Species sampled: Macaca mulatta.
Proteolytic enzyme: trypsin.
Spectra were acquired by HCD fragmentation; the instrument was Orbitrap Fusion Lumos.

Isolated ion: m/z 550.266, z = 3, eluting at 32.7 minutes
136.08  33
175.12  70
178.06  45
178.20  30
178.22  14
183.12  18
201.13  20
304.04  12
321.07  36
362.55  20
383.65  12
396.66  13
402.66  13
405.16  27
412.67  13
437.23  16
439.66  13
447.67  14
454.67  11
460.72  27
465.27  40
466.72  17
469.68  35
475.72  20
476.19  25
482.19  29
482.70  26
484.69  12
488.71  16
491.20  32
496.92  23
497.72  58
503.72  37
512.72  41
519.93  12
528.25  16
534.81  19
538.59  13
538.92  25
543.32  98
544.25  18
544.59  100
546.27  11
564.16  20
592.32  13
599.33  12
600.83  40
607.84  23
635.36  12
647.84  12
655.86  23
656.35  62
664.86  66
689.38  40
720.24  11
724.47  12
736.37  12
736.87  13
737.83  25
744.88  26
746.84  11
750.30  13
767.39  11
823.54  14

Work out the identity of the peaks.
175.12: y1
321.07: b2
465.27: y7++
496.92: y12+++
534.81: y9-NH3++
543.32: y9++
544.25: parent-H2O+++
544.59: parent-NH3+++
564.16: b4
592.32: y10-NH3++
600.83: y10++
655.86: y11-H2O++
656.35: y11-NH3++
664.86: y11++
720.24: b6
736.37: y12-NH3++
736.87: y12-NH3++ M+1
737.83: b12++
744.88: y12++

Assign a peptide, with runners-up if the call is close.
C[+57.0215]C[+57.0215]QDGVTRLPMRR
Conf.: secure
Competing matches: none found